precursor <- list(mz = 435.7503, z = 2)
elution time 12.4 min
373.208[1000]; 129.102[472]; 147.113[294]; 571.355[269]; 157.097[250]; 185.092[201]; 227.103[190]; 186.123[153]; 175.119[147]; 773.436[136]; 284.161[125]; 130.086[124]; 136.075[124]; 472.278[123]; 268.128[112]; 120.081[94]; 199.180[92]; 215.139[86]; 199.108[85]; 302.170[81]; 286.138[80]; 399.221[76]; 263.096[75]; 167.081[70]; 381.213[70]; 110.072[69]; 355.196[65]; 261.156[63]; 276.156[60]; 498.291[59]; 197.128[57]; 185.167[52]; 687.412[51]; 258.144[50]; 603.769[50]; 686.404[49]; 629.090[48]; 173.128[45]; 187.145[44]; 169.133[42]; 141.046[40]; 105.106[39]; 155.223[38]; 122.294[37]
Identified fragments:
129.10,y(1)-H2O
130.09,y(1)-NH3
147.11,y(1)
157.10,a(2)
167.08,b(2)-H2O
169.13,int VP-CO
185.09,b(2)
187.15,int TL-CO
197.13,int VP
199.11,int PE-CO
215.14,int TL
227.10,int PE
258.14,a(3)
268.13,b(3)-H2O
276.16,y(2)
284.16,int STL-H2O
286.14,b(3)
302.17,int STL
355.20,y(3)-H2O
373.21,y(3)
381.21,b(4)-H2O
399.22,b(4)
472.28,y(4)
498.29,b(5)
686.40,y(6)
773.44,y(7)
Putative IDs:
1. PSTLVPEK - 99%
PTMs: none; Elemental formula: C39H67N9O13; Error: +0.2 ppm; Intensity explained: 73%; Backbone bonds with an ion: 7 of 7; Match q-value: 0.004; Protein: Uncharacterized protein (H312_01580, A0A059F186); Stretches of unproven order: none

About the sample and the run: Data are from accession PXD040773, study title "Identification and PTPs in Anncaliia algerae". organism=Anncaliia algerae. Conditions of this sample: material: purified polar tubes from germinated spores; extract: total extract: 2.5% SDS with 100 mM DTT. Proteins were cut into peptides with trypsin. Instrument used: Q Exactive HF. Fragmentation used: HCD.